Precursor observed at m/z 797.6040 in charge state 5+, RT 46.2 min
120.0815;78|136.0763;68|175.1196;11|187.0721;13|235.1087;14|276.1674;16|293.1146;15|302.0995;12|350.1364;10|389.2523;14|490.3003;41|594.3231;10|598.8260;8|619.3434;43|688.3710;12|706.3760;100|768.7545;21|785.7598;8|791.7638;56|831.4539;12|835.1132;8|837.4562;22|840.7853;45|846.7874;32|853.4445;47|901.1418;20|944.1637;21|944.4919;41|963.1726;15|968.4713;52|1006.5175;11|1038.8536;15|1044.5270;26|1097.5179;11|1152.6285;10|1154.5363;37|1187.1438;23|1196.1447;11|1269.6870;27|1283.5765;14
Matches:
1) EVEKAKRALSSQHQARIEIESFYEGEDFSETLTR (prob. 90%)
PTMs: none | Chemical formula: C172H271N49O60 | Monoisotopic mass: 3982.9661 Da | Bond coverage: 14 of 33 | Protein's organism: Homo sapiens
Fragment matches:
immonium F 120.0815
immonium Y 136.0763
y1 175.1196
int(EG) 187.0721
int(SF) 235.1087
y2 276.1674
int(YE) 293.1146
int(GED) 302.0995
int(YEG) 350.1364
y3 389.2523
y4 490.3003
y5 619.3434
y6-H2O 688.3710
y6 706.3760
b20^3 768.7545
b22^3 846.7874
y7 853.4445
b23^3 901.1418
b24^3 944.1637
b24^3 iso1 944.4919
b25^3 963.1726
y8 968.4713
b27^3 1044.5270
y9 1097.5179
b20^2 1152.6285
y10 1154.5363
b21-H2O^2 1187.1438
b21^2 1196.1447
b22^2 1269.6870
y11 1283.5765

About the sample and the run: The origin of the sample is Homo sapiens. Peptides were produced with trypsin as the protease. Fragmentation | HCD.